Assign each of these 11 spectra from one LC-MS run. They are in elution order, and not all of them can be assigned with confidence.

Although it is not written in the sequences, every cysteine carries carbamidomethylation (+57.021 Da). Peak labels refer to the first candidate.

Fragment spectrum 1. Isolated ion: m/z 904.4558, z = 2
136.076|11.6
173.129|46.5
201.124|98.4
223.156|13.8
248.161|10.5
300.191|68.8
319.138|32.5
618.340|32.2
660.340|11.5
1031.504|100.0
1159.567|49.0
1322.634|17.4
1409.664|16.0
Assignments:
- Imm-Y, 136.08
- a2, 173.13
- b2, 201.12
- y2, 248.16
- b3, 300.19
- y6, 618.34
- y10, 1031.50
- y12, 1159.57
- y13, 1322.63
- y14, 1409.66
Interpretation: TVVVSYGAPSNN(+0.98)GAEITK (confidence 0.85) / TVVVSYGAPSN(+0.98)NGAEITK (confidence 0.05)
Modified residues: deamidation on N12 | Backbone bonds with an ion: 8 of 17 | Precursor neutral mass: 1806.897 Da

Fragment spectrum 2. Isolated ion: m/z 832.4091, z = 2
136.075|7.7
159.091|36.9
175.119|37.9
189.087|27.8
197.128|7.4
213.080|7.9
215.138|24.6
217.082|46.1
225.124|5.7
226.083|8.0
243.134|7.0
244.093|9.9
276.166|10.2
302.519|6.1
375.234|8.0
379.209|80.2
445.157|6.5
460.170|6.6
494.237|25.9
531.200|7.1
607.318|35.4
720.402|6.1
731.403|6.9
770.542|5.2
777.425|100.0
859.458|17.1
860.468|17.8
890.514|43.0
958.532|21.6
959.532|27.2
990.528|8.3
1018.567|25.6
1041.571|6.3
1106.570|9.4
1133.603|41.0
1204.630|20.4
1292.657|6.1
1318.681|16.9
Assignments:
- y1, 175.12
- a2, 189.09
- b2, 217.08
- internal EN-H2O, 226.08
- internal EN, 244.09
- y3, 379.21
- b4, 460.17
- y4, 494.24
- b5, 531.20
- y5, 607.32
- y6, 720.40
- y7, 777.43
- y8, 890.51
- y9, 1018.57
- y10, 1133.60
- y11, 1204.63
- y12, 1318.68
Interpretation: SEENADQIGIIDGFR (confidence 0.90)
Modified residues: none | Backbone bonds with an ion: 12 of 14 | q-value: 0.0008 | Precursor neutral mass: 1662.804 Da

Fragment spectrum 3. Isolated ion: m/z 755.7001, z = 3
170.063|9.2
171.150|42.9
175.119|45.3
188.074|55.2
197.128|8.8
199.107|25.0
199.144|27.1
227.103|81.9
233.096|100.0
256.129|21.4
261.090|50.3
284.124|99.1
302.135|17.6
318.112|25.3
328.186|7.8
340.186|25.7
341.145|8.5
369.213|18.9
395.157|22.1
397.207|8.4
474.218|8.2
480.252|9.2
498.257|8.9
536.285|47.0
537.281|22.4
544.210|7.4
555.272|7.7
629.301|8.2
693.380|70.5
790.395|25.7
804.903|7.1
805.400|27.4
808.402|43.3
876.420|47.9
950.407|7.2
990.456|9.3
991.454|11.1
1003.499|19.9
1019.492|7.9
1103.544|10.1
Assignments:
- y1, 175.12
- a2, 233.10
- b2, 261.09
- internal EGP, 284.12
- internal ATE, 302.14
- b3, 318.11
- internal VLD, 328.19
- internal PEI, 340.19
- internal GPEI, 397.21
- y4, 480.25
- b5, 544.21
- y6, 693.38
- y7-H2O, 790.40
- y15 2+, 804.90
- y7, 808.40
- y9-NH3, 1019.49
Interpretation: MEGPEITATEAVLDN(+0.98)GRFGTR (confidence 0.70)
Precursor neutral mass: 2264.078 Da

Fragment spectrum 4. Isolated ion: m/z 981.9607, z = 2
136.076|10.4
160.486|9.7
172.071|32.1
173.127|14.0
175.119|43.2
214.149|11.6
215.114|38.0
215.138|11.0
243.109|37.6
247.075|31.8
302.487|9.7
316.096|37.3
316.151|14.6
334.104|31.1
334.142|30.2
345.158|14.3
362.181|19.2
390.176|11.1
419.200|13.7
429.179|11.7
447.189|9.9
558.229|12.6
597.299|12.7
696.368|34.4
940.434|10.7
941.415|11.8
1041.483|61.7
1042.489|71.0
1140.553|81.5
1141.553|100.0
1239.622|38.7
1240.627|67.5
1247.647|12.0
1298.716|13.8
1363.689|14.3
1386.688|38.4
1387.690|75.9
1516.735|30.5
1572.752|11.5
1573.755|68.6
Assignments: -
Interpretation: none found
Precursor neutral mass: 1961.907 Da

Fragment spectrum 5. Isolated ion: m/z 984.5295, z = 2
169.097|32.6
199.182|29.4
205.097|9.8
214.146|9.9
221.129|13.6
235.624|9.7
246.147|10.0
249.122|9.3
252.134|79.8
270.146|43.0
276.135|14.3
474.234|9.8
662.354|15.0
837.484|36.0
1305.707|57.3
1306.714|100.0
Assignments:
- a2, 199.18
- y3, 246.15
- internal PAT-H2O, 252.13
- internal PAT, 270.15
- internal FGA, 276.14
- internal PATFG, 474.23
- y7, 662.35
- b8, 837.48
- b12, 1305.71
- b12 isotope, 1306.71
Interpretation: LLSTTLHAPELEPATFGAV with an M+1 precursor (confidence 0.60)
Precursor neutral mass: 1967.044 Da (M+1 peak)

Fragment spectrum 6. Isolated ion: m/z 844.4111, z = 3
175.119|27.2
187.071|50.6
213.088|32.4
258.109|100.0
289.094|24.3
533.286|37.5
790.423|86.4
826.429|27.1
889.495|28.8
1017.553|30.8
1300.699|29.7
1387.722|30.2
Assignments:
- y1, 175.12
- b2, 187.07
- b3, 258.11
- y5, 533.29
- y8, 790.42
- y9, 889.50
- y10, 1017.55
- y13, 1387.72
Interpretation: DAAIAALNAEGM(+15.99)PSWQVGTVGFGPR (confidence 0.90)
Modified residues: oxidation on M12 | Backbone bonds with an ion: 8 of 24 | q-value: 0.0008 | Source protein: Phosphoribosylformylglycinamidine cyclo-ligase (purM, A0ACD4B6V3) | Precursor neutral mass: 2530.211 Da

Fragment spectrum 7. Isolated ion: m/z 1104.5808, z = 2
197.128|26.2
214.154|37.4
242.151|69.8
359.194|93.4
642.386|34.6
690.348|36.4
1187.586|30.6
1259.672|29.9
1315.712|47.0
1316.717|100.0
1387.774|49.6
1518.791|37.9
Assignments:
- a3, 214.15
- b3, 242.15
- y3, 359.19
- y6, 690.35
- y11, 1315.71
- y11 isotope, 1316.72
Interpretation: GLAYDTSLAGWLLRPSFPDK with an M+1 precursor (confidence 0.60)
Precursor neutral mass: 2207.147 Da (M+1 peak)

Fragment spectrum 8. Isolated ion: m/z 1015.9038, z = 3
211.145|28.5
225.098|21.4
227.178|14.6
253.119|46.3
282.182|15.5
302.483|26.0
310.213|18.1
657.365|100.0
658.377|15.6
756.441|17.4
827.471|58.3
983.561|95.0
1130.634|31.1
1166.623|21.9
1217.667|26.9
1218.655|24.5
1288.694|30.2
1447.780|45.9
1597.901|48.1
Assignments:
- internal LP, 211.15
- b2, 225.10
- internal PLA, 282.18
- internal PLV, 310.21
- y6, 657.37
- y7, 756.44
- y8, 827.47
- y10, 983.56
- y11, 1130.63
- b12, 1166.62
- y12, 1217.67
- y13, 1288.69
- b15, 1447.78
- y16, 1597.90
Interpretation: HSTGGVGDKITLPLAPLVASFGVAVPQLSGR with an M+1 precursor (confidence 0.90)
Modified residues: none | Backbone bonds with an ion: 10 of 30 | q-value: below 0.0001 | Precursor neutral mass: 3044.690 Da (M+1 peak)

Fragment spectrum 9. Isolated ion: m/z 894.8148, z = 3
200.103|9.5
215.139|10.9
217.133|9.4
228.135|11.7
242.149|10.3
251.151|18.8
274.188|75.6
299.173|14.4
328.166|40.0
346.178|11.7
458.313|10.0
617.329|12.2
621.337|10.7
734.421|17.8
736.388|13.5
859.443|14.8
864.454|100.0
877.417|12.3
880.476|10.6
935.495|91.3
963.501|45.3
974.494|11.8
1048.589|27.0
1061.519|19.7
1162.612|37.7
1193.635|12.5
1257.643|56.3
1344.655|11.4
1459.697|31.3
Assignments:
- internal AGA, 200.10
- internal IN, 228.14
- internal LAG, 242.15
- b2, 251.15
- internal NLA, 299.17
- internal PFT-H2O, 328.17
- internal PFT, 346.18
- y4, 458.31
- b5, 621.34
- b6, 734.42
- y6, 736.39
- y8, 864.45
- y9, 935.50
- b8, 963.50
- y10, 1048.59
- y11, 1162.61
Interpretation: LHQQ(+0.98)LINDPFTVLNLAGAYDVIAR (confidence 0.45) / LHQ(+0.98)QLINDPFTVLNLAGAYDVIAR (confidence 0.40)
Source protein: 30S ribosomal protein S9 (rpsI, A0ACD4B938) | Precursor neutral mass: 2681.423 Da

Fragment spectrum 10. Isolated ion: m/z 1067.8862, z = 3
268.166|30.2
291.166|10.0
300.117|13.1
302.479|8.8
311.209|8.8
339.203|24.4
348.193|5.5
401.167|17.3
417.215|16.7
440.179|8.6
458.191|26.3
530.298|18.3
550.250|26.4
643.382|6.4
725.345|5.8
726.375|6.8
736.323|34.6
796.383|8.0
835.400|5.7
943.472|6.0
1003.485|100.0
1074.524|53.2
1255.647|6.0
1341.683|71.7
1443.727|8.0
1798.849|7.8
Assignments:
- internal IGP, 268.17
- y3, 291.17
- internal PGIA, 339.20
- internal ISF, 348.19
- b4-H2O, 417.22
- b5-H2O, 530.30
- y6, 550.25
- b6-H2O, 643.38
- y7, 736.32
- y8, 835.40
- y10, 1003.49
- y11, 1074.52
- y14, 1341.68
Interpretation: SISFLLGDGAGAALIGPSETPGIAPAVWGSDGSK with an M+3 precursor (confidence 0.60)
Precursor neutral mass: 3200.637 Da (M+3 peak)

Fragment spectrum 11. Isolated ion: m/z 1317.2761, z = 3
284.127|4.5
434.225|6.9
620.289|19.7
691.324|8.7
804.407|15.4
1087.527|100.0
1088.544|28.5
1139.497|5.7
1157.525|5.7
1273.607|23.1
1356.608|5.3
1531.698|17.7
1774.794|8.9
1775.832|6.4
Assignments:
- internal DAP, 284.13
- b10, 1087.53
- y13, 1273.61
Interpretation: SDLDAPVFLESDDEWLQRM(+15.99)LGQDDASDGVALPASDR (confidence 0.55)
Precursor neutral mass: 3948.806 Da

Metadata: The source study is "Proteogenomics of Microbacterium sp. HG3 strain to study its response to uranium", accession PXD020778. The sample derives from Microbacterium sp. The sample: strain: HG3. Protein digestion was performed with trypsin. Instrument | Q Exactive HF.